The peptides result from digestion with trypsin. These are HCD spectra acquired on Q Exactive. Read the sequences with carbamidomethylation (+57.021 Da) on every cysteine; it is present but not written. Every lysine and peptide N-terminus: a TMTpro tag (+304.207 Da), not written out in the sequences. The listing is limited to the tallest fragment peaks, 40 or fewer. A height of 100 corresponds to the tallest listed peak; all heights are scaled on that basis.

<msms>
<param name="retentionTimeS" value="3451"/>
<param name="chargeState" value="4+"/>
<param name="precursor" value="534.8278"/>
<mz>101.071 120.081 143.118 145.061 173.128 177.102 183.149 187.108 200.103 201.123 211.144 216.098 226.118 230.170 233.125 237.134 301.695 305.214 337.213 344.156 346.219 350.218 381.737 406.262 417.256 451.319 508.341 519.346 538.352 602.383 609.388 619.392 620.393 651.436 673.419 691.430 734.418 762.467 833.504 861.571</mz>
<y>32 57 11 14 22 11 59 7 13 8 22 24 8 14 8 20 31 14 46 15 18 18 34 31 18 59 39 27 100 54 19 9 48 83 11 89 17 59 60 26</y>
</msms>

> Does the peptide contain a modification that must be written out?
No, none to report.

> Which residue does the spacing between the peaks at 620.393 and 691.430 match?
A residue mass of 71.037, that of alanine (A), matches the observed gap of 71.037.

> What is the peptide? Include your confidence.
{"TLTAAAVSGAQPILSK": 0.99}

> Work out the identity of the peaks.
451.319 = y1+ +K; 538.352 = y2+ +S; 651.436 = y3+ +L; 861.571 = y5+ +PI; 406.262 = b1+ +T; 519.346 = b2+ +L; 620.393 = b3+ +T; 691.430 = b4+ +A; 762.467 = b5+ +A; 833.504 = b6+ +A; 602.383 = b3-H2O+; 673.419 = b4-H2O+; 145.061 = int SG; 173.128 = int LS-CO; 183.149 = int PI-CO; 187.108 = int VS; 200.103 = int AQ; 201.123 = int LS; 211.144 = int PI; 216.098 = int SGA; 226.118 = int QP; 344.156 = int SGAQ; 101.071 = imm Q; 305.214 = intact tag

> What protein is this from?
Perilipin-3 (PLIN3, O60664), residues 69 to 84.

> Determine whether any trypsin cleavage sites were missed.
None were missed.